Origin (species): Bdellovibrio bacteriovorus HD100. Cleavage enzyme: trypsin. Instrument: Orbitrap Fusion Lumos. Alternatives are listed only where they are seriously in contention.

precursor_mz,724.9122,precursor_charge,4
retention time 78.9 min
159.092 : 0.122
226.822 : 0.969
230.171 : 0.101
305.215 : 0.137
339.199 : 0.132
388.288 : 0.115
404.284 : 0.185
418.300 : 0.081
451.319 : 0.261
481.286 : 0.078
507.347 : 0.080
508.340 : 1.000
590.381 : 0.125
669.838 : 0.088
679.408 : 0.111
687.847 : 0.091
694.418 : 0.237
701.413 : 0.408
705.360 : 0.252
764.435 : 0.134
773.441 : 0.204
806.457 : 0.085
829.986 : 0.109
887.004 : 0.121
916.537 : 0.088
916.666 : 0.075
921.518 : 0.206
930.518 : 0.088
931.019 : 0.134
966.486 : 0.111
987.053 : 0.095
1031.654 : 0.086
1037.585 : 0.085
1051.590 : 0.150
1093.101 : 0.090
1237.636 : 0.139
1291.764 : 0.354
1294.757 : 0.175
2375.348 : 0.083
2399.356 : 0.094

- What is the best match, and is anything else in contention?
  [+304.2071]-ATIESYK[+304.2071]GSINSLETWGK[+304.2071]
Posterior probability: 99%
Other possibilities: none

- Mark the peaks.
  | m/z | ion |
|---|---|
| 451.319 | y1 |
| 508.340 | y2 |
| 694.418 | y3 |
| 1037.585 | y6 |
| 590.381 | b3 |
| 806.457 | b5 |
| 701.413 | b7(2+) |
| 773.441 | b9(2+) |
| 829.986 | b10(2+) |
| 887.004 | b11(2+) |
| 930.518 | b12(2+) |
| 987.053 | b13(2+) |
| 1051.590 | b14(2+) |
| 339.199 | y3-17(2+) |
| 764.435 | b9-18(2+) |
| 921.518 | b12-18(2+) |
| 1093.101 | b15-18(2+) |
| 159.092 | imm. W |
| 305.215 | intact tag |
| 931.019 | b12(2+) iso1 |

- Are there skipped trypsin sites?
  1 found, after K7.

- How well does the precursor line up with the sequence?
  theoretical_mz=724.9114; error=+1.2 ppm.